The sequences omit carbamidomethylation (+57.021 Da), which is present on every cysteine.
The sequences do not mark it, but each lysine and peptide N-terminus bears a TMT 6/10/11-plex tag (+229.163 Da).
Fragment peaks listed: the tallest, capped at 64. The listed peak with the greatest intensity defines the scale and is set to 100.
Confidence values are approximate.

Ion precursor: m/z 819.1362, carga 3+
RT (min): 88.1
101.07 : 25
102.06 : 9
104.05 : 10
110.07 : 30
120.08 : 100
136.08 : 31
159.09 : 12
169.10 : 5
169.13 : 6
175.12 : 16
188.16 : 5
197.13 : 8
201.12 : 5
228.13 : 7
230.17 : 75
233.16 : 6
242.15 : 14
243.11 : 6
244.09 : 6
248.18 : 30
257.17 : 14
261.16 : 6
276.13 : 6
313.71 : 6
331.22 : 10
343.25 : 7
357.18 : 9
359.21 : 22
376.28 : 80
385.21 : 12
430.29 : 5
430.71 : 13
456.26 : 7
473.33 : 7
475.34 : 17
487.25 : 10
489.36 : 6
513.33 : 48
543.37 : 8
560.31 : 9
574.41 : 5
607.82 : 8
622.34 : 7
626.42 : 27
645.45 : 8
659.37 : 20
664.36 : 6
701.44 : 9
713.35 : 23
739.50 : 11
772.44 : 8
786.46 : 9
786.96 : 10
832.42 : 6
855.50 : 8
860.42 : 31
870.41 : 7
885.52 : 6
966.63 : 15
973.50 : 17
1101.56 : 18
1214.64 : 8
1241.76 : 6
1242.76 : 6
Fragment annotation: 376.28 y1, 513.33 y2, 257.17 y2^2, 626.42 y3, 313.71 y3^2, 739.50 y4, 966.63 y7, 1241.76 y9, 359.21 b1, 456.26 b2, 713.35 b4, 860.42 b5, 973.50 b6, 1101.56 b7, 1214.64 b8, 331.22 a1, 228.13 internal GGL, 233.16 internal FL-CO, 242.15 internal LQ, 243.11 internal QGG, 261.16 internal FL, 276.13 internal FQ, 101.07 immonium Q, 102.06 immonium E, 110.07 immonium H, 120.08 immonium F, 230.17 tag ion, 1242.76 y9 isotope
Rank 1: EPPCFLQLFQGGLIIHK [near certain]
Chemical formula: C110[13C]8H185N25[15N]2O27S | Theoretical neutral mass: 2454.3863 Da | Mass error: +0.2 ppm | Intensity explained: 64% | Bond coverage: 12 of 16 | Protein match: Supervillin d (svild, A0A669FBL0) | Position in protein: 1148-1164 | Order not fixed by the main ion series: P3-C4, F9-Q10, G11-L13

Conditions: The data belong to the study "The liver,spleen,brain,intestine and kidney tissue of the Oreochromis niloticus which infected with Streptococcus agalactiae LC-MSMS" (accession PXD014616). The sample was obtained from Oreochromis niloticus niloticus. The sample: fraction: 10. Cleaved with trypsin. Precursors were fragmented using HCD; instrument: Q Exactive.